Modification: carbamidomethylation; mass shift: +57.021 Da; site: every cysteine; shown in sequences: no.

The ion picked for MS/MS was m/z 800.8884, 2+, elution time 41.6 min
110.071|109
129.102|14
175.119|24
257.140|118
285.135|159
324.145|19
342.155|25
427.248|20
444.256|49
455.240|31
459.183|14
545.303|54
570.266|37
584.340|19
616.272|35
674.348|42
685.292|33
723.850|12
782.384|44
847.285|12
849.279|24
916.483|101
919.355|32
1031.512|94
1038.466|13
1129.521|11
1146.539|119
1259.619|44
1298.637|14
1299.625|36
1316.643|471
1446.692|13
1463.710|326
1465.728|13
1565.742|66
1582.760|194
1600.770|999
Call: HFGIDDNKETPATR
ID confidence: confident
Alternatives: none found
Modifications: none
Formula: C68H105N21O24
Matched intensity: 86%
Precursor neutral mass: 1599.762 Da
Order not fixed by the main ion series: N7-K8, P11-T13
Peaks accounted for:
  110.071 H immonium
  175.119 y_1
  257.140 a_2
  285.135 b_2
  324.145 b_3-H2O
  342.155 b_3
  444.256 y_4
  455.240 b_4
  545.303 y_5
  570.266 b_5
  674.348 y_6
  685.292 b_6
  723.850 y_13-NH3++
  916.483 y_8
  1031.512 y_9
  1038.466 b_9-H2O
  1129.521 y_10-NH3
  1146.539 y_10
  1259.619 y_11
  1298.637 y_12-H2O
  1299.625 y_12-NH3
  1316.643 y_12
  1446.692 y_13-NH3
  1463.710 y_13
  1600.770 precursor

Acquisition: Digested with trypsin. The mass spectrometer was Orbitrap Exploris 480.